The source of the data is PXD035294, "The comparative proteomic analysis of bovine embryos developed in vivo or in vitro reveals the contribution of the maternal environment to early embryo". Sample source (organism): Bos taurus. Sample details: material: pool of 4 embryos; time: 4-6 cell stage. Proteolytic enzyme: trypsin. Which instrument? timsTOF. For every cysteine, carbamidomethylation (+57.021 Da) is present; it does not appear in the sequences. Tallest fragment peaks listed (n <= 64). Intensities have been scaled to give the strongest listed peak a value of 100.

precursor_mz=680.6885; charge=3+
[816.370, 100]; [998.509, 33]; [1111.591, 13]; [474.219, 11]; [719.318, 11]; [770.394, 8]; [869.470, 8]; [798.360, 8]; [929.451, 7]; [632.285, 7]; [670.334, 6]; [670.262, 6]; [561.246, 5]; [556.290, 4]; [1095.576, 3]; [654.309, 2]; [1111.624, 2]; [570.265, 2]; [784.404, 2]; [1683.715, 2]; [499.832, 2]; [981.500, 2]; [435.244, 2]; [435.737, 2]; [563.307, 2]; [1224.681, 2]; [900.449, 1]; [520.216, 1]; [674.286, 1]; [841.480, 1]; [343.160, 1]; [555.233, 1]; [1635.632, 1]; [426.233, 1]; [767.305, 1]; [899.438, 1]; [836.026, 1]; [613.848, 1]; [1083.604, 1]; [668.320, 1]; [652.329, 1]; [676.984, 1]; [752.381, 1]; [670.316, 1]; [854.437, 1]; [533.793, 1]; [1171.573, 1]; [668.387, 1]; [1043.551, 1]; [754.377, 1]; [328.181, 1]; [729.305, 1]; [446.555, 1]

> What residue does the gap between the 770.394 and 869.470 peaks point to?
The distance between the peaks is 99.076, which fits the residue mass of valine (V), 99.068.

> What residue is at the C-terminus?
Lysine (K).

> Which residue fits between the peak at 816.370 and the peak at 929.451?
Peak-to-peak difference 113.081; matches leucine or isoleucine (L/I), residue mass 113.084.

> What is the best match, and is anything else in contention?
AKEEVNVVEILPSASPDDK [99%]

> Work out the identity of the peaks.
- int EVN, 343.16
- b8-H2O++, 426.23
- b8++, 435.24
- y4, 474.22
- b10++, 556.29
- y5, 561.25
- y6, 632.29
- b6-NH3, 654.31
- y7, 719.32
- b7-H2O, 752.38
- b7, 770.39
- y8-H2O, 798.36
- y8, 816.37
- b8, 869.47
- y9, 929.45
- b9-NH3, 981.50
- b9, 998.51
- a10, 1083.60
- b10, 1111.59
- y11, 1171.57
- b11, 1224.68